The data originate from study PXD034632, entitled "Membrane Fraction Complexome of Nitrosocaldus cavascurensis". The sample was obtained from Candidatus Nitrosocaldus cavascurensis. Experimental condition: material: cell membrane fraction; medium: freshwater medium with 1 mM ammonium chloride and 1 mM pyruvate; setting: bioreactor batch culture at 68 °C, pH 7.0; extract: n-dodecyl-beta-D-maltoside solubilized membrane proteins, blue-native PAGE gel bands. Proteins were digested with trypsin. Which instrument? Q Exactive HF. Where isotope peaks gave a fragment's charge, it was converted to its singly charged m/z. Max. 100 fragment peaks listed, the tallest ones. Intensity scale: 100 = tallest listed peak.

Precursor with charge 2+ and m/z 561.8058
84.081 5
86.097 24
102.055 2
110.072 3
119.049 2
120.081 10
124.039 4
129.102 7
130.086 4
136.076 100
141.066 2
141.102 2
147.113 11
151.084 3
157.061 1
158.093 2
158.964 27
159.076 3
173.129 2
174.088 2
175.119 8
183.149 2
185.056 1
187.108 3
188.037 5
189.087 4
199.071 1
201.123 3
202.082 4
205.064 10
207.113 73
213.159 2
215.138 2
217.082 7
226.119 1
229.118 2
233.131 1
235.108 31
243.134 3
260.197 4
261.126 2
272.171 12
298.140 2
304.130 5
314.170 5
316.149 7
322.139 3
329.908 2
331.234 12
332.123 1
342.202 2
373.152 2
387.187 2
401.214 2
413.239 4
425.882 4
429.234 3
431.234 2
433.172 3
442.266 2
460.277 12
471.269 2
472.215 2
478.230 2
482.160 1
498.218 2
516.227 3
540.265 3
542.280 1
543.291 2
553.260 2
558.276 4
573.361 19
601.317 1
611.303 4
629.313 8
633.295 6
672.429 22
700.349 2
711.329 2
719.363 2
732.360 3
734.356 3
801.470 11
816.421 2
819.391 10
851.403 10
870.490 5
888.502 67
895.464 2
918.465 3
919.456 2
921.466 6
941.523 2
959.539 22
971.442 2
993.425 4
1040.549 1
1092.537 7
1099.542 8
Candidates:
#1 YASEVIEALK (confidence 0.99)
Modified residues: none | Calculated mass: 1121.5968 Da | Explained intensity: 69% | Bond coverage: 9 of 9 | Protein: ABC-type nitrate/sulfonate/bicarbonate transport system, ATPase component (NCAV_1206, A0A2K5ARU5) | Observed mass: 1121.597 Da
Ion assignments:
immonium Y: 136.076
a2: 207.113
y8: 888.502
b2: 235.108
immonium L/I: 86.097
y6: 672.429
y9: 959.539
y5: 573.361
y3: 331.234
y4: 460.277
y1: 147.113
y7: 801.470
SE internal: 217.082
y1-H2O: 129.102
SEV internal: 316.149
IEA internal: 314.170
y8-H2O: 870.490
immonium K-NH3: 84.081
b3-H2O: 304.130
y1-NH3: 130.086
y2: 260.197
SE-CO internal: 189.087
VIEA internal: 413.239
AS internal: 159.076
b4-H2O: 433.172
IE internal: 243.134
b3: 322.139
SEVI internal: 429.234
EV-CO internal: 201.123
ASEV internal: 387.187
IE-CO internal: 215.138
y9-H2O++: 471.269
EV internal: 229.118
EVI internal: 342.202
SEV-H2O internal: 298.140
y9-H2O: 941.523
y4-H2O: 442.266
immonium E: 102.055
AS-H2O internal: 141.066
VI internal: 213.159
SE-H2O internal: 199.071